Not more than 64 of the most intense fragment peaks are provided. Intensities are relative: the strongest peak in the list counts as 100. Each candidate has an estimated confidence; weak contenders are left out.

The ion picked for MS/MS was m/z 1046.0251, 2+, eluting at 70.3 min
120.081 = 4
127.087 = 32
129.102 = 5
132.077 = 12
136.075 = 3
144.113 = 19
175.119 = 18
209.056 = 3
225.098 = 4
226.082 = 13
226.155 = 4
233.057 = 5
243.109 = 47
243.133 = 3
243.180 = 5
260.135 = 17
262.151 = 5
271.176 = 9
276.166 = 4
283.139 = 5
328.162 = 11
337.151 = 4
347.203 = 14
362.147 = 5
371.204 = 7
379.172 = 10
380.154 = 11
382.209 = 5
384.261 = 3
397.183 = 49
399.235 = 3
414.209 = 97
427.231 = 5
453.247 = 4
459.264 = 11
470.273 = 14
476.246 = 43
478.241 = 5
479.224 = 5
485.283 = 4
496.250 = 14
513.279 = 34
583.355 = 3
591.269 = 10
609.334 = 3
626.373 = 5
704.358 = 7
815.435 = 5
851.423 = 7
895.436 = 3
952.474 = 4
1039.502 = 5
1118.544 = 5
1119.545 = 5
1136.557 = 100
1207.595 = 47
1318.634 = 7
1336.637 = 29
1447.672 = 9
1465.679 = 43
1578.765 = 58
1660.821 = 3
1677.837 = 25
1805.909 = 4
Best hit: NQK[Carbamyl]VIEEAPSTFLDEATR - 0.90
Mods: carbamylation on K3 | Monoisotopic mass: 2090.0280 Da | Cleavages seen: 16 of 17 | From protein: Propionyl-CoA carboxylase alpha chain, mitochondrial (PTSG_01139, F2U0X4) | Taxon: Salpingoeca rosetta | Observed mass: 2090.036 Da
Fragment ions: 175.12 [y(1)] | 276.17 [y(2)] | 347.20 [y(3)] | 476.25 [y(4)] | 591.27 [y(5)] | 704.36 [y(6)] | 851.42 [y(7)] | 952.47 [y(8)] | 1039.50 [y(9)] | 1136.56 [y(10)] | 1207.60 [y(11)] | 1336.64 [y(12)] | 1465.68 [y(13)] | 1578.77 [y(14)] | 1677.84 [y(15)] | 243.11 [b(2)] | 414.21 [b(3)] | 513.28 [b(4)] | 1118.54 [y(10)-H2O] | 1318.63 [y(12)-H2O] | 1447.67 [y(13)-H2O] | 225.10 [b(2)-H2O] | 226.08 [b(2)-NH3] | 397.18 [b(3)-NH3] | 496.25 [b(4)-NH3] | 609.33 [b(5)-NH3] | 485.28 [a(4)] | 243.13 [IE internal] | 243.18 [K[Carbamyl]V-CO internal] | 271.18 [K[Carbamyl]V internal] | 384.26 [K[Carbamyl]VI internal] | 399.24 [QK[Carbamyl]V internal] | 120.08 [Imm-F] | 1119.55 [y(10)-H2O isotope]

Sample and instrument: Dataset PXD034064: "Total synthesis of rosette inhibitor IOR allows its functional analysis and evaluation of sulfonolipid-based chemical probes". The proteins had been digested by trypsin.